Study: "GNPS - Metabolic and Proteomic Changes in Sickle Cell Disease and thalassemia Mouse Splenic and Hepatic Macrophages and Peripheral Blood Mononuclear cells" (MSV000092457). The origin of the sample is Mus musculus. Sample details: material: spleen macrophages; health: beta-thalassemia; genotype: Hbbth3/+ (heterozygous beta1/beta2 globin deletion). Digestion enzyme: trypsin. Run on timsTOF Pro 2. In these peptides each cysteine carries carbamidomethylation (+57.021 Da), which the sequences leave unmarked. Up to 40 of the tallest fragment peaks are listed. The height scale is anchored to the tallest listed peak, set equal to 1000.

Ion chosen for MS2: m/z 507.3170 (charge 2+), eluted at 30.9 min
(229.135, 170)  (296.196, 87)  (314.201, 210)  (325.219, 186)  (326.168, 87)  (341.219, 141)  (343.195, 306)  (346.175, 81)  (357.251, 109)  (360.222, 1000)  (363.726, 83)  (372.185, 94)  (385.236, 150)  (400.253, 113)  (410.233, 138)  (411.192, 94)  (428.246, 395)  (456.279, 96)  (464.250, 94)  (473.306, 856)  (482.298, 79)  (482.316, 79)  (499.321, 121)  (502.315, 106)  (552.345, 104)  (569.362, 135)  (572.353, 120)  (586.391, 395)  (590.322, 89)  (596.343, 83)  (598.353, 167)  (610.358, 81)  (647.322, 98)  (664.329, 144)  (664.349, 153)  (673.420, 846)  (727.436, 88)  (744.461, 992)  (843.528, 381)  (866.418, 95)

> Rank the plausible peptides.
GLVASLINVK [confident]

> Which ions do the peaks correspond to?
341.219 -> b4; 343.195 -> y3-NH3; 360.222 -> y3; 363.726 -> y7-H2O++; 400.253 -> a5; 410.233 -> b5-H2O; 428.246 -> b5; 456.279 -> y4-NH3; 473.306 -> y4; 569.362 -> y5-NH3; 586.391 -> y5; 673.420 -> y6; 727.436 -> y7-NH3; 744.461 -> y7; 843.528 -> y8

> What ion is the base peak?
What appears at m/z 360.222 is y3, namely the last 3 residues (NVK), charge 1+.

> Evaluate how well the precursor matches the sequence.
The deviation from the calculated m/z of 507.3213 is -8.5 ppm.

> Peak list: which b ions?
b4 and b5.

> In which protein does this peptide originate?
Structural maintenance of chromosomes protein 2 (Smc2, Q8CG48), residues 524 to 533.